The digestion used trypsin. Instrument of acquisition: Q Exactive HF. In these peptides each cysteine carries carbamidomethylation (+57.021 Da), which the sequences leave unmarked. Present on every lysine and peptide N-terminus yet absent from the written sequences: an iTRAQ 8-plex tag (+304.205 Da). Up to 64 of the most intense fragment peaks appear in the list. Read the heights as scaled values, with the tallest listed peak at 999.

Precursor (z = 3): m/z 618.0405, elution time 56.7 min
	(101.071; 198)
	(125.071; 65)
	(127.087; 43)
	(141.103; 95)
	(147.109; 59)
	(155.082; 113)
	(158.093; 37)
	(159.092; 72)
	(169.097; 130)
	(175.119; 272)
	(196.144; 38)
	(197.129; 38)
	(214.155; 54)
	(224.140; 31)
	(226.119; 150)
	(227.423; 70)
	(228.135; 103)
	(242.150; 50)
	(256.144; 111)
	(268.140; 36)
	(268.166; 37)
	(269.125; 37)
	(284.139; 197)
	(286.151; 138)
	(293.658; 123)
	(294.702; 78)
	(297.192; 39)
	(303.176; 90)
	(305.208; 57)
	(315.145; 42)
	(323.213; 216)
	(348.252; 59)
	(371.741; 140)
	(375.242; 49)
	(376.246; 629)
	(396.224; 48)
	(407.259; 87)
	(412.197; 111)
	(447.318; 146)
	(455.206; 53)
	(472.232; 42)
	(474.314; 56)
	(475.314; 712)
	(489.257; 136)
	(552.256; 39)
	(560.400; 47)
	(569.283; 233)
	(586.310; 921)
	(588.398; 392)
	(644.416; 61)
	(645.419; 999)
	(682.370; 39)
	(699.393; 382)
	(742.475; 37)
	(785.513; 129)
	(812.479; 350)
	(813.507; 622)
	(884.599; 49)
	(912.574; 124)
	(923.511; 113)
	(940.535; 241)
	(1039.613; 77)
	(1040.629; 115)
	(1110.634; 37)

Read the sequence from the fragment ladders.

For precursor m/z 618.0405 and charge 3+: neutral mass 1851.100 Da.

y series, C-terminal end first, starting from the mass of water plus a proton (19.018):
y1 175.119: +156.101 = R
y2 303.176: +128.057 = Q
y3 489.257: +186.081 = W
y4 586.310: +97.053 = P
y5 699.393: +113.083 = L/I
y6 812.479: +113.086 = L/I
y7 940.535: +128.056 = Q
y8 1039.613: +99.078 = V
y9 1110.634: +71.021 = A
Remaining mass between the last y ion and MH+: 741.47 = a gap (residues unknown)

The b ions, taken from the N-terminus, build up from a proton (1.007):
b1 376.246: +375.239 = A with the terminal +304.21
b2 475.314: +99.068 = V
b3 588.398: +113.084 = L/I
b4 645.419: +57.021 = G
b5 742.475: +97.056 = P
b6 813.507: +71.032 = A
b7 912.574: +99.067 = V
b8 1040.629: +128.055 = Q

The match is the peptide AVLGPAVQLLPWQR. Its calculated mass is 1851.104 Da. Note that the steps do not separate L from I.

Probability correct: 99%
Peaks accounted for:
| m/z | ion |
|---|---|
| 645.419 | b4+ |
| 586.310 | y4+ |
| 475.314 | b2+ |
| 376.246 | b1+ |
| 813.507 | b6+ |
| 588.398 | b3+ |
| 699.393 | y5+ |
| 812.479 | y6+ |
| 175.119 | y1+ |
| 940.535 | y7+ |
| 569.283 | y4-NH3+ |
| 101.071 | imm(Q) |
| 284.139 | PW internal |
| 226.119 | GPA internal |
| 447.318 | a2+ |
| 286.151 | y2-NH3+ |
| 489.257 | y3+ |
| 169.097 | PA internal |
| 785.513 | a6+ |
| 912.574 | b7+ |
| 293.658 | y4++ |
| 1040.629 | b8+ |
| 923.511 | y7-NH3+ |
| 155.082 | GP internal |
| 412.197 | PWQ internal |
| 256.144 | PW-CO internal |
| 228.135 | VQ internal |
| 141.103 | PA-CO internal |
| 303.176 | y2+ |
| 1039.613 | y8+ |
| 159.092 | imm(W) |
| 348.252 | a1+ |
| 214.155 | QL-CO internal |
| 242.150 | QL internal |
| 396.224 | PAVQ internal |
| 560.400 | a3+ |
| 127.087 | GP-CO internal |
| 315.145 | WQ internal |
| 472.232 | y3-NH3+ |
| 682.370 | y5-NH3+ |
| 1110.634 | y9+ |
| 158.093 | y1-NH3+ |
| 268.166 | LGP internal |
| 742.475 | b5+ |